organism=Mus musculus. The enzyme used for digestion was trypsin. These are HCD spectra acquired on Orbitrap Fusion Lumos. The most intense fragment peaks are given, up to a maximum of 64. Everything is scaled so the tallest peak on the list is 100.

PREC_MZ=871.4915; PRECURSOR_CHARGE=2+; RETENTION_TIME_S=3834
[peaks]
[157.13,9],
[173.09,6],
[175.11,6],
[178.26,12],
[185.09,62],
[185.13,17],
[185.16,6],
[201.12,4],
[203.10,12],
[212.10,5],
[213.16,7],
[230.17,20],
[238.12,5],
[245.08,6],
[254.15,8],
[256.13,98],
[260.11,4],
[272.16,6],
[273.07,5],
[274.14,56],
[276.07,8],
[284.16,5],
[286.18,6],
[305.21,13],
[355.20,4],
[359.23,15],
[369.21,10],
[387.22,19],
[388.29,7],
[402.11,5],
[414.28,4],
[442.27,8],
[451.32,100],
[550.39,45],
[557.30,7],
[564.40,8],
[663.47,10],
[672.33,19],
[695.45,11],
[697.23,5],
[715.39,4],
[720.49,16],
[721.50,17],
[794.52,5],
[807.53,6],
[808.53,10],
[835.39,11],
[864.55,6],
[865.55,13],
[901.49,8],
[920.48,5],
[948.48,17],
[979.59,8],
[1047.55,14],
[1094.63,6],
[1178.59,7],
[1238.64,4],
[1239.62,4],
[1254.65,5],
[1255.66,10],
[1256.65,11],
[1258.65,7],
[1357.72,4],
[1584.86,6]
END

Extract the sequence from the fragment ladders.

Converting the precursor at m/z 871.4915 (2+) to neutral mass gives 1740.968 Da.

From the C-terminus, the y series, with water plus one proton (19.018) as its origin:
y1 451.32: +432.30 = K(+304.21)
y2 564.40: +113.08 = L/I
y3 695.45: +131.05 = M
y4 794.52: +99.07 = V
Going from the last y ion to the whole peptide (MH+): 947.46 = a gap (residues unknown)

Stepping through the b ions from the N-terminus, beginning from a proton (1.007):
b1 442.27: +441.26 = H with the terminal +304.21
b2 557.30: +115.03 = D
b3 672.33: +115.03 = D
b4 835.39: +163.06 = Y
b5 948.48: +113.09 = L/I
b6 1047.55: +99.07 = V
b7 1178.59: +131.04 = M
Remainder from the last b ion to MH+ minus water: 545.38 = possibly K(+304.21) + L/I (order not shown)

Spectrum assigned to [TMTpro]-HDDYLVMLK[TMTpro] (calc. 1740.973 Da). The ladders do not distinguish L from I.

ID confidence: 0.99
Fragment matches: {"305.21": "intact tag", "414.28": "a1+", "442.27": "b1+", "451.32": "y1+", "557.30": "b2+", "564.40": "y2+", "672.33": "b3+", "695.45": "y3+", "794.52": "y4+", "835.39": "b4+", "920.48": "a5+", "948.48": "b5+", "1047.55": "b6+", "1178.59": "b7+"}